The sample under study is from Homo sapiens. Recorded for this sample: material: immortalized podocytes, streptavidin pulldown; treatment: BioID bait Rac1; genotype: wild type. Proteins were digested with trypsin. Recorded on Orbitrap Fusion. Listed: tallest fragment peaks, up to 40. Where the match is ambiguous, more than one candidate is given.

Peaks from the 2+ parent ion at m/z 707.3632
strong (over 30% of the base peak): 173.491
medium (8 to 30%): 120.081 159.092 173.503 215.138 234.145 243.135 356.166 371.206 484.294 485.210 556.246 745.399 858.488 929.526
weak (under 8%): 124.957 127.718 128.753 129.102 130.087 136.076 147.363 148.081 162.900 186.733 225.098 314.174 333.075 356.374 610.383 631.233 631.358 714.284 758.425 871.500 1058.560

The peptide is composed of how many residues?
Residues: 12.

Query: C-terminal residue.
Residue: lysine (K).

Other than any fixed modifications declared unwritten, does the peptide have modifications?
Yes, this peptide has cyclisation to pyroglutamate on the N-terminus.

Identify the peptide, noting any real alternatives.
(-17.03)-QMLEALNFLHSK (confidence 99%)

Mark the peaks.
y2	234.15
y3	371.21
y4	484.29
y5	631.36
y6	745.40
y7	858.49
y8	929.53
y9	1058.56
b3	356.17
b4	485.21
b5	556.25
y1-H2O	129.10
y1-NH3	130.09
internal LE-CO	215.14
internal HS	225.10
internal LE	243.14
internal LEA	314.17
immonium F	120.08

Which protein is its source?
Serine/threonine-protein kinase 10 (STK10, O94804), residues 140 to 151.